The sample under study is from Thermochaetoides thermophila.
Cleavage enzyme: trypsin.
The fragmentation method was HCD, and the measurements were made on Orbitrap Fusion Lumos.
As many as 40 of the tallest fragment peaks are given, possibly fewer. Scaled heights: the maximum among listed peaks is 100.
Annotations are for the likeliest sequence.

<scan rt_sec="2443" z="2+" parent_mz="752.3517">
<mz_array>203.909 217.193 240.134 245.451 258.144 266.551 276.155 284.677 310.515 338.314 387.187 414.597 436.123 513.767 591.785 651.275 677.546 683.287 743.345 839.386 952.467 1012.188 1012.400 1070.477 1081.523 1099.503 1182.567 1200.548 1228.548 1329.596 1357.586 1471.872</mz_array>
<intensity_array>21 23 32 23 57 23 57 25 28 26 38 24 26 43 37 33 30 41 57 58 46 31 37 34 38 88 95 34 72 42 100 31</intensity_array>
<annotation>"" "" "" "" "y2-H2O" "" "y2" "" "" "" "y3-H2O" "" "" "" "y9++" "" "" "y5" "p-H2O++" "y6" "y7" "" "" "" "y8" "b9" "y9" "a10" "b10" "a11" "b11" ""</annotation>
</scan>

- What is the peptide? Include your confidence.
  TGYTEIRYDEEK (prob. 99%)

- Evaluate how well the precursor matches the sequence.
  Taking 752.3517 as the calculated m/z, the error equals 0.0 ppm.

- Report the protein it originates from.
  NADH-ubiquinone oxidoreductase 30.4 kDa subunit-like protein (CTHT_0043400, G0S8U1, Chaetomium thermophilum), residues 229 to 240.

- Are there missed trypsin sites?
  missed=1; after R7.

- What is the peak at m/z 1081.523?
  The peak at m/z 1081.523 is assigned to y8, which represents the last 8 residues (EIRYDEEK), charge 1+.